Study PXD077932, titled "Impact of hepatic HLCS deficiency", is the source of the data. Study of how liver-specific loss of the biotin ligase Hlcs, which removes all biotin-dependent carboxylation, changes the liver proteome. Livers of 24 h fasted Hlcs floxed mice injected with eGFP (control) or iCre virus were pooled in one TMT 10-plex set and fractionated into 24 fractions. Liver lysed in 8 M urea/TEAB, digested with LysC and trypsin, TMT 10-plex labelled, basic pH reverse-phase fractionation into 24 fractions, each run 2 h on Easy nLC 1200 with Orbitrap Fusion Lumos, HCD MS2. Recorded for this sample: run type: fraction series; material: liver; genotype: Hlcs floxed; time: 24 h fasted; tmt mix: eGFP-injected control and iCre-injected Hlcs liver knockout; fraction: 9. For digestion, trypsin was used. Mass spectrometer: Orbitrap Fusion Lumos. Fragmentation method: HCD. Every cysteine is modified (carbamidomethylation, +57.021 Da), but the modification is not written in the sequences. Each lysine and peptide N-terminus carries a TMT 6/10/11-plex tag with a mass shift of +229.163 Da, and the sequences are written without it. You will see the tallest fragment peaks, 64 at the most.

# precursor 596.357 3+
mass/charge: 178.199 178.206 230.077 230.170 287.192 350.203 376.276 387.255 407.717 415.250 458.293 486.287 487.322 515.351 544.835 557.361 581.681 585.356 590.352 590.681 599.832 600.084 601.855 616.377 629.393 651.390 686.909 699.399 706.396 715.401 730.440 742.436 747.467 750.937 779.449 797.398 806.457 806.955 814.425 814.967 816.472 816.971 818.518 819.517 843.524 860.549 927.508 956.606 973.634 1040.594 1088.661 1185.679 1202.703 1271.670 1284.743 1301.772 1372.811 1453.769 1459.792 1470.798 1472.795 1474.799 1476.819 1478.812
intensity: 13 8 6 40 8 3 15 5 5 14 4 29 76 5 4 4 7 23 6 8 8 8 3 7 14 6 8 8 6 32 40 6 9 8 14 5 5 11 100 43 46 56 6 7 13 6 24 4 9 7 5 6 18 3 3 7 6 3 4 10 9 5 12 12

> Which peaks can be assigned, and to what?
376.276 is y1 +K, 747.467 is y4 +TNR, 860.549 is y5 +I, 973.634 is y6 +L, 487.322 is y6²⁺, 1088.661 is y7 +D, 544.835 is y7²⁺, 1202.703 is y8 +N, 601.855 is y8²⁺, 1301.772 is y9 +V, 651.390 is y9²⁺, 1372.811 is y10 +A, 686.909 is y10²⁺, 750.937 is y11²⁺ +Q, 287.192 is b1 +G, 415.250 is b2 +Q, 486.287 is b3 +A, 585.356 is b4 +V, 699.399 is b5 +N, 814.425 is b6 +D, 927.508 is b7 +L, 1040.594 is b8 +I, 706.396 is b11²⁺ +TNR, 515.351 is y2-NH3, 629.393 is y3-NH3, 730.440 is y4-NH3, 843.524 is y5-NH3, 956.606 is y6-NH3, 1185.679 is y8-NH3, 1284.743 is y9-NH3, 797.398 is b6-NH3, 387.255 is a2, 458.293 is a3, 557.361 is a4, 590.352 is parent-H2O³⁺, 590.681 is parent-NH3³⁺, 230.077 is internal-ND, 230.170 is cleaved tag

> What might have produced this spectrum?
GQAVNDLITNRK [0.99]

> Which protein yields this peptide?
Carboxylesterase 1F (Ces1f, Q91WU0), residues 94 to 105.

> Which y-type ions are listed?
y1, y4, y5, y6, y7, y8, y9, y10 and y11.